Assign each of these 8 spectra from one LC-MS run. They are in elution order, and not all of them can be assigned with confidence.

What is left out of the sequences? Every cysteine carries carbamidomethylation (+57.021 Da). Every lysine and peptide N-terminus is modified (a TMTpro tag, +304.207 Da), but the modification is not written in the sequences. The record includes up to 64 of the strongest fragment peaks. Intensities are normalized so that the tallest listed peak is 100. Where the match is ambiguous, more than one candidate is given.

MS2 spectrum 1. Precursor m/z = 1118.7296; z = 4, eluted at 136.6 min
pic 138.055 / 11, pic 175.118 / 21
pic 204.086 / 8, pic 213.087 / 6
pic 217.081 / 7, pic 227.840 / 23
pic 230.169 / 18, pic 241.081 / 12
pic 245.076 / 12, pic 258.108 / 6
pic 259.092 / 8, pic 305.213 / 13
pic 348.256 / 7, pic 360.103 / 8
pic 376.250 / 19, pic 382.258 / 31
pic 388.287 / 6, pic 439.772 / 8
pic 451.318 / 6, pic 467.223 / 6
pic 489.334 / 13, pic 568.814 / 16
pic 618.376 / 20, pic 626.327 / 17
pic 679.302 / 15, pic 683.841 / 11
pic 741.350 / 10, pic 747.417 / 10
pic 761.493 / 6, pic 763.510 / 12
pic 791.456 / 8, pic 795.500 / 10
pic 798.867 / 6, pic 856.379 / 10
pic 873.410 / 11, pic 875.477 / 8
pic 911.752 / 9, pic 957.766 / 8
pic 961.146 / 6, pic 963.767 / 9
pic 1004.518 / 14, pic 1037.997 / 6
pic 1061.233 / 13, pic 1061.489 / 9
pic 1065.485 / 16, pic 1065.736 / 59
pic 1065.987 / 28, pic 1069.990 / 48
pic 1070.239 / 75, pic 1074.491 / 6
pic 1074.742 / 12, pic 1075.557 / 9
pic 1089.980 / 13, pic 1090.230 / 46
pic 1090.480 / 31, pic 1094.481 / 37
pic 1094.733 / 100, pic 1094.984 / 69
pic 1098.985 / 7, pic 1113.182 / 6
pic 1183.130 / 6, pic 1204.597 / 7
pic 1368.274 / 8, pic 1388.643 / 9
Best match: ALEQQEAES[Phospho]DS[Phospho]SDTEEKDDDDDDEEDVGKR
How sure: speculative, 20%
Also possible: ALEQQEAES[Phospho]DSS[Phospho]DTEEKDDDDDDEEDVGKR (speculative, 20%); ALEQQEAESDS[Phospho]S[Phospho]DTEEKDDDDDDEEDVGKR (speculative, 20%); ALEQQEAESDSS[Phospho]DT[Phospho]EEKDDDDDDEEDVGKR (speculative, 10%)
Peaks accounted for for the first candidate: 175.118 (y1), 763.510 (y4), 382.258 (y4(2+)), 439.772 (y5(2+)), 568.814 (y7(2+)), 626.327 (y8(2+)), 683.841 (y9(2+)), 741.350 (y10(2+)), 798.867 (y11(2+)), 856.379 (y12(2+)), 873.410 (y17(3+)), 911.752 (y18(3+)), 376.250 (b1), 489.334 (b2), 618.376 (b3), 348.256 (a1), 360.103 (internal DDE), 305.213 (cleaved tag)

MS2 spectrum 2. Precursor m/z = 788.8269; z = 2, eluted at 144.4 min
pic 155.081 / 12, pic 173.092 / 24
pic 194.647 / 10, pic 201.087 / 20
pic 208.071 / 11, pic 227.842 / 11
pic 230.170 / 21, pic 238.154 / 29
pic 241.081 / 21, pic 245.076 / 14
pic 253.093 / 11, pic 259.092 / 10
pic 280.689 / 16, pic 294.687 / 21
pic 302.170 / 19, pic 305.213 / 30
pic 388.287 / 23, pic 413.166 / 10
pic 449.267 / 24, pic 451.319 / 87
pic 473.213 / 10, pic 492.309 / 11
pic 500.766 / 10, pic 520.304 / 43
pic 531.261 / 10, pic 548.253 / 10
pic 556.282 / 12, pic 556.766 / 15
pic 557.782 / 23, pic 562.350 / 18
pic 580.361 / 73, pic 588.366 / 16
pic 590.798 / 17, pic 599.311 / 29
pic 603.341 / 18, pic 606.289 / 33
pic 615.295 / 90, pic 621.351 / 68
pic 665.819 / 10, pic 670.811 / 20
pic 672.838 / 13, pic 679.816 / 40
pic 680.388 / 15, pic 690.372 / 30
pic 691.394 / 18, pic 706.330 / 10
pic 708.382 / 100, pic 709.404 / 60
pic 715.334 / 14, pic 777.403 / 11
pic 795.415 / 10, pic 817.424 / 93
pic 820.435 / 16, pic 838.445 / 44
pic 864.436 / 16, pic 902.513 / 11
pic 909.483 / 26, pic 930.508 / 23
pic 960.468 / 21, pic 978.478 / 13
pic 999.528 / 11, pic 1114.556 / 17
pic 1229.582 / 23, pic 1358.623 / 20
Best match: GSATSSS[Phospho]NTS[Phospho]LT
How sure: fair, 65%
Also possible: GSATSSS[Phospho]NT[Phospho]SLT (speculative, 15%); GSATSSS[Phospho]NTSLT[Phospho] (speculative, 10%)
Peaks accounted for for the first candidate: 449.267 (b2), 520.304 (b3), 621.351 (b4), 708.382 (b5), 795.415 (b6), 302.170 (y3-H3PO4), 603.341 (b4-H2O), 690.372 (b5-H2O), 777.403 (b6-H2O), 864.436 (b7-H3PO4), 978.478 (b8-H3PO4), 492.309 (a3), 680.388 (a5), 305.213 (cleaved tag)

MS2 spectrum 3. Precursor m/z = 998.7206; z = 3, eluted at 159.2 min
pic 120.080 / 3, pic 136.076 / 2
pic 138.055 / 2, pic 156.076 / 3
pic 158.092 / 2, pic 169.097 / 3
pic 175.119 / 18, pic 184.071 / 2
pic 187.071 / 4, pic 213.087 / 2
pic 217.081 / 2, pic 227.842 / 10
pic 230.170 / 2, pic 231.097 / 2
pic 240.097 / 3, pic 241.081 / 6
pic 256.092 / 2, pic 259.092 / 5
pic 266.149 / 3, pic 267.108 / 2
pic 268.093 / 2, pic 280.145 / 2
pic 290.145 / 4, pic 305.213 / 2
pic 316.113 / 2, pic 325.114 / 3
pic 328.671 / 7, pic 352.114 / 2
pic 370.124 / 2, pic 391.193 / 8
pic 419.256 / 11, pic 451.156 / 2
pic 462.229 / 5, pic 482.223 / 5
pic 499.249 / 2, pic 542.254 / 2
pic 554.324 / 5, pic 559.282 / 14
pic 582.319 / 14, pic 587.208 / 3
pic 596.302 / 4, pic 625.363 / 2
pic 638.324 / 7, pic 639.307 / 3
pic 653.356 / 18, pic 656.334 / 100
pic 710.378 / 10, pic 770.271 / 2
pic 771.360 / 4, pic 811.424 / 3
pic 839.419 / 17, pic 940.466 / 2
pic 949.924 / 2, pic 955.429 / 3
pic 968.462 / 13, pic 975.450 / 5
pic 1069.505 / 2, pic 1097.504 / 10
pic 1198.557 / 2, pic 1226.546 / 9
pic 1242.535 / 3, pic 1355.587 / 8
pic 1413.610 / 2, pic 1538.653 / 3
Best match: NYAGEEEEEGS[Phospho]GSS[Phospho]EGFDPPATDR
How sure: tentative, 40%
Also possible: NYAGEEEEEGS[Phospho]GS[Phospho]SEGFDPPATDR (speculative, 35%); NYAGEEEEEGSGS[Phospho]S[Phospho]EGFDPPATDR (speculative, 20%)
Peaks accounted for for the first candidate: 175.119 (y1), 290.145 (y2), 391.193 (y3), 462.229 (y4), 559.282 (y5), 280.145 (y5(2+)), 656.334 (y6), 328.671 (y6(2+)), 771.360 (y7), 975.450 (y9), 419.256 (b1), 582.319 (b2), 653.356 (b3), 710.378 (b4), 839.419 (b5), 968.462 (b6), 1097.504 (b7), 1226.546 (b8), 1355.587 (b9), 158.092 (y1-NH3), 542.254 (y5-NH3), 638.324 (y6-H2O), 639.307 (y6-NH3), 1538.653 (b12-H3PO4), 554.324 (a2), 625.363 (a3), 811.424 (a5), 940.466 (a6), 1069.505 (a7), 1198.557 (a8), 169.097 (internal PA), 187.071 (internal GE), 213.087 (internal DP), 217.081 (internal TD), 231.097 (internal EE-CO), 241.081 (internal EE-H2O), 259.092 (internal EE), 266.149 (internal PPA), 316.113 (internal GEE), 482.223 (internal PPATD), 120.080 (F immonium), 136.076 (Y immonium), 305.213 (cleaved tag)

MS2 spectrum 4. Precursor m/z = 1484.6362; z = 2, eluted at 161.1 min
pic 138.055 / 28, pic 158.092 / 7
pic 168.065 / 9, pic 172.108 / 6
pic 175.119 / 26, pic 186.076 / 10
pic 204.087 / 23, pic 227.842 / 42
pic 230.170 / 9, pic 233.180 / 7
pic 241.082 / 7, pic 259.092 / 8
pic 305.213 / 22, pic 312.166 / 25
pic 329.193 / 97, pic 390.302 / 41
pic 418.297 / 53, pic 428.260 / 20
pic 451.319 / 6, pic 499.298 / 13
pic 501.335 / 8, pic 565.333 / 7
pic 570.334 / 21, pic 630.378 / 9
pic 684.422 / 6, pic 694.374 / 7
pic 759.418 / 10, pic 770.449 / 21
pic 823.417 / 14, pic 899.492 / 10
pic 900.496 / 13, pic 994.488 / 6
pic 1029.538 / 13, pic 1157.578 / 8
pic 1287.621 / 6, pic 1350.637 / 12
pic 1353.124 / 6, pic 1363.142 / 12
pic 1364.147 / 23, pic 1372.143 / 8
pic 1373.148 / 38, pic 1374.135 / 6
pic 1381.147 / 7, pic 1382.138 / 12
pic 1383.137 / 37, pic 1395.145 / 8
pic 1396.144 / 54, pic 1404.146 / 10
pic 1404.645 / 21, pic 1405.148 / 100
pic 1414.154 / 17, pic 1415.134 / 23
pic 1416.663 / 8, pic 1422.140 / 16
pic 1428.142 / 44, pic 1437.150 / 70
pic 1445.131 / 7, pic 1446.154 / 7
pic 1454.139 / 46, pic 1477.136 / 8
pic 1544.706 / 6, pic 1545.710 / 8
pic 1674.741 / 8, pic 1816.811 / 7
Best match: IM[Oxidation]EET[Phospho]SGM[Oxidation]EEEEEEESIAAVPGR
How sure: tentative, 55%
Also possible: IM[Oxidation]EETS[Phospho]GM[Oxidation]EEEEEEESIAAVPGR (tentative, 45%)
Peaks accounted for for the first candidate: 175.119 (y1), 329.193 (y3), 428.260 (y4), 499.298 (y5), 570.334 (y6), 770.449 (y8), 899.492 (y9), 1157.578 (y11), 1544.706 (y14), 418.297 (b1), 565.333 (b2), 694.374 (b3), 823.417 (b4), 158.092 (y1-NH3), 312.166 (y3-NH3), 501.335 (b2-CH4SO), 630.378 (b3-CH4SO), 759.418 (b4-CH4SO), 390.302 (a1), 305.213 (cleaved tag), 1545.710 (y14 13C)

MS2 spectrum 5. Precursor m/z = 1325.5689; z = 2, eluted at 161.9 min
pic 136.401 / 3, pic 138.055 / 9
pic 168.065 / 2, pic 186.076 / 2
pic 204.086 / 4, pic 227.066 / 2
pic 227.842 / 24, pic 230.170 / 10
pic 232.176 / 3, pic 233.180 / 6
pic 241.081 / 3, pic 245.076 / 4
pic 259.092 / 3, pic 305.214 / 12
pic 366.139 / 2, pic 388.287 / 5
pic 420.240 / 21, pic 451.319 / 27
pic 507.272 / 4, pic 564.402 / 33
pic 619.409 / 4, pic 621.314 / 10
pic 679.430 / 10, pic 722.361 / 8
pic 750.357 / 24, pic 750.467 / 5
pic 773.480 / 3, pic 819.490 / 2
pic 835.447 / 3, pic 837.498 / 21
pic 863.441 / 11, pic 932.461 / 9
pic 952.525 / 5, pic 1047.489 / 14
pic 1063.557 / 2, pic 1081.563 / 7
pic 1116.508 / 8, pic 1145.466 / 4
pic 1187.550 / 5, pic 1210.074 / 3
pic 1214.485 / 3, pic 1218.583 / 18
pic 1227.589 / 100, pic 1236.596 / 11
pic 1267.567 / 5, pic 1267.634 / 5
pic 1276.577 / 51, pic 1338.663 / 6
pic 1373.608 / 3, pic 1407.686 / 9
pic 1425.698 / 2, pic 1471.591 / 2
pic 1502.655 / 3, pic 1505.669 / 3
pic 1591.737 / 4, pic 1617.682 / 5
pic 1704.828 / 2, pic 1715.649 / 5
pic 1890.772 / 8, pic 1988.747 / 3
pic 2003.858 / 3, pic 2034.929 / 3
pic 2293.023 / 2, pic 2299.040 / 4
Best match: DSNELS[Phospho]DS[Phospho]AGEEDSADLK
How sure: firm, 99%
Also possible: none close
Peaks accounted for: 451.319 (y1), 564.402 (y2), 679.430 (y3), 750.467 (y4), 837.498 (y5), 952.525 (y6), 1081.563 (y7), 1267.634 (y9), 1338.663 (y10), 1505.669 (y11), 420.240 (b1), 507.272 (b2), 621.314 (b3), 750.357 (b4), 863.441 (b5), 1145.466 (b7), 819.490 (y5-H2O), 1063.557 (y7-H2O), 1407.686 (y11-H3PO4), 932.461 (b6-H3PO4), 1047.489 (b7-H3PO4), 1214.485 (b8-H3PO4), 1471.591 (b11-H3PO4), 1715.649 (b13-H3PO4), 1988.747 (b16-H3PO4), 722.361 (a4), 835.447 (a5), 1276.577 (prec-H3PO4(2+)), 227.066 (internal ED-H2O), 241.081 (internal EE-H2O), 245.076 (internal ED), 259.092 (internal EE), 305.214 (cleaved tag)

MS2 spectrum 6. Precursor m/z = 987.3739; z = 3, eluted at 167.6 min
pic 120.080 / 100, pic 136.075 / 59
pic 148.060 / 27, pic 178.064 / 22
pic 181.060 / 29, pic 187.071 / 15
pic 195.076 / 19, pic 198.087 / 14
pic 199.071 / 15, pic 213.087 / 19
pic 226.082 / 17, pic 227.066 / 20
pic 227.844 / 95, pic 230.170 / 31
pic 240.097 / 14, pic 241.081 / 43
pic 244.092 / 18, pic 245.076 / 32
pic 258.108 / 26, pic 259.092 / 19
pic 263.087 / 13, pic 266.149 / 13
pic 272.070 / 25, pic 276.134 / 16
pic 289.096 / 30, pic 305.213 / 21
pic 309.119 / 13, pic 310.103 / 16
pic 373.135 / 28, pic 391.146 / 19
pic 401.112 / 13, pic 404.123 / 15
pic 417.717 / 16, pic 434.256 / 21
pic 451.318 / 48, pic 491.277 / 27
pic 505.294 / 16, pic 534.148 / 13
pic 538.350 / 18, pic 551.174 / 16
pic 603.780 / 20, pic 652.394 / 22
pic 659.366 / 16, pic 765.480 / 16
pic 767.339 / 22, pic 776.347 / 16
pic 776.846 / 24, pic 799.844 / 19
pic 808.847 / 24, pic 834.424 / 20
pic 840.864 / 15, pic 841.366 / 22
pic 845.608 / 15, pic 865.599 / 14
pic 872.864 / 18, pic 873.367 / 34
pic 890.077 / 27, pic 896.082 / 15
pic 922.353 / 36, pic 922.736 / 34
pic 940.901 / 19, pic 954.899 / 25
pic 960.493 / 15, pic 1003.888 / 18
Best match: EREDESSS[Phospho]M[Oxidation]FDEYFQECQDE
How sure: speculative, 35%
Also possible: EREDESS[Phospho]SM[Oxidation]FDEYFQECQDE (speculative, 30%); EREDES[Phospho]SSM[Oxidation]FDEYFQECQDE (speculative, 25%)
Peaks accounted for for the first candidate: 148.060 (y1), 263.087 (y2), 391.146 (y3), 551.174 (y4), 434.256 (b1), 834.424 (b4), 417.717 (b4(2+)), 245.076 (y2-H2O), 373.135 (y3-H2O), 534.148 (y4-NH3), 603.780 (b8-H3PO4(2+)), 872.864 (b12-H3PO4(2+)), 404.123 (internal CQD), 120.080 (F immonium), 136.075 (Y immonium), 305.213 (cleaved tag), 873.367 (b12-H3PO4(2+) 13C)

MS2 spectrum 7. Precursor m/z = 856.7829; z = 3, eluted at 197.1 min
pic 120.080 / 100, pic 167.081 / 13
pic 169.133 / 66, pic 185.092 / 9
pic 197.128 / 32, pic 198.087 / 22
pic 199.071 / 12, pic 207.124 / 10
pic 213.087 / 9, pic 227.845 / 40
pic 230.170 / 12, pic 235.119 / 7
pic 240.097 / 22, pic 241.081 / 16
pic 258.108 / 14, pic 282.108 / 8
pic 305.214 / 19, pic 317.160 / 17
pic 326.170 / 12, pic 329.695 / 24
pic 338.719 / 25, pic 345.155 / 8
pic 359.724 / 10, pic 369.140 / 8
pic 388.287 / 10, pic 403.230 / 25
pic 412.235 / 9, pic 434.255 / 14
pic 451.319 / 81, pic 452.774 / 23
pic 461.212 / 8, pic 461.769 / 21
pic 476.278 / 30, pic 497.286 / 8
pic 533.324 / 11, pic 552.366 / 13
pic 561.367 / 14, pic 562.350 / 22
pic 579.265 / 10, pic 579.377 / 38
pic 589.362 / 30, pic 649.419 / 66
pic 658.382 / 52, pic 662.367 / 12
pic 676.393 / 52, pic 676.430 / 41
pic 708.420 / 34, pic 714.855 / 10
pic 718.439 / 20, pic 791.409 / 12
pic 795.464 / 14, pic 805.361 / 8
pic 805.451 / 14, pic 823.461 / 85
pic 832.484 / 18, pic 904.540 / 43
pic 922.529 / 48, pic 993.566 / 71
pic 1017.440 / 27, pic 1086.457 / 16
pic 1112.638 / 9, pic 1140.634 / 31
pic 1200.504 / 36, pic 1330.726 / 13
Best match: GNISFVAFPVSNTNS[Phospho]PTK
How sure: firm, 99%
Also possible: none close
Peaks accounted for: 451.319 (y1), 552.366 (y2), 649.419 (y3), 714.855 (y10(2+)), 476.278 (b2), 589.362 (b3), 676.393 (b4), 823.461 (b5), 922.529 (b6), 993.566 (b7), 1140.634 (b8), 718.439 (y4-H3PO4), 359.724 (y4-H3PO4(2+)), 832.484 (y5-H3PO4), 1330.726 (y10-H3PO4), 658.382 (b4-H2O), 805.451 (b5-H2O), 561.367 (a3), 795.464 (a5), 1112.638 (a8), 169.133 (internal PV-CO), 197.128 (internal PV), 120.080 (F immonium), 305.214 (cleaved tag)

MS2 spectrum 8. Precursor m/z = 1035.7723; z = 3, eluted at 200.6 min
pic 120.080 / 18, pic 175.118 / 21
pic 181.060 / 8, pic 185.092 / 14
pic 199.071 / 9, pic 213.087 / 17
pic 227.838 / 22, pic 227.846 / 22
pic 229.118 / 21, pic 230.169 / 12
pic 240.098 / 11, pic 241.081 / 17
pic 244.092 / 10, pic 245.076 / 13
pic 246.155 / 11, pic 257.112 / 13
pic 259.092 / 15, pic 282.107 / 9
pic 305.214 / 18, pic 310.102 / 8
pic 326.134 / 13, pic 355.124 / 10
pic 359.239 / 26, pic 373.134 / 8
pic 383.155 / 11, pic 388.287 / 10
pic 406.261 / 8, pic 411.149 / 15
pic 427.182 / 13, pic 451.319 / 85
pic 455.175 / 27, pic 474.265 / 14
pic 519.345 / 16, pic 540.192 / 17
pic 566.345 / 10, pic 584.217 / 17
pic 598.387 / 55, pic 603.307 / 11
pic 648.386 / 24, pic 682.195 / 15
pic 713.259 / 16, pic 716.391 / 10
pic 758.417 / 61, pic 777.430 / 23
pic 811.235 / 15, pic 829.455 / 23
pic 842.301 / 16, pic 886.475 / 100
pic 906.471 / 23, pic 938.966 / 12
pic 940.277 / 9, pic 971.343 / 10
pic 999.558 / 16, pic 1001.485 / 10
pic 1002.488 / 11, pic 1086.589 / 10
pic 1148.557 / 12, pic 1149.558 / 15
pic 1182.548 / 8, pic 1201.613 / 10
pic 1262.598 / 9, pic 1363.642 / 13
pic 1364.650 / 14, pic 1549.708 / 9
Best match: TLEEEEM[Oxidation]M[Oxidation]EGETNFSS[Phospho]EIEDLAR
How sure: tentative, 50%
Also possible: TLEEEEM[Oxidation]M[Oxidation]EGETNFS[Phospho]SEIEDLAR (tentative, 50%)
Peaks accounted for for the first candidate: 175.118 (y1), 246.155 (y2), 359.239 (y3), 474.265 (y4), 603.307 (y5), 716.391 (y6), 406.261 (b1), 519.345 (b2), 648.386 (b3), 777.430 (b4), 906.471 (b5), 1182.548 (b7), 1001.485 (y9-H3PO4), 1148.557 (y10-H3PO4), 1262.598 (y11-H3PO4), 1363.642 (y12-H3PO4), 1549.708 (y14-H3PO4), 120.080 (F immonium), 305.214 (cleaved tag), 1002.488 (y9-H3PO4 13C), 1149.558 (y10-H3PO4 13C), 1364.650 (y12-H3PO4 13C)

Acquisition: This sample is of Homo sapiens origin. The sample: method: TMTpro 18-plex, Orbitrap HCD MS2. Digestion protease: trypsin. Precursor fragmentation: HCD.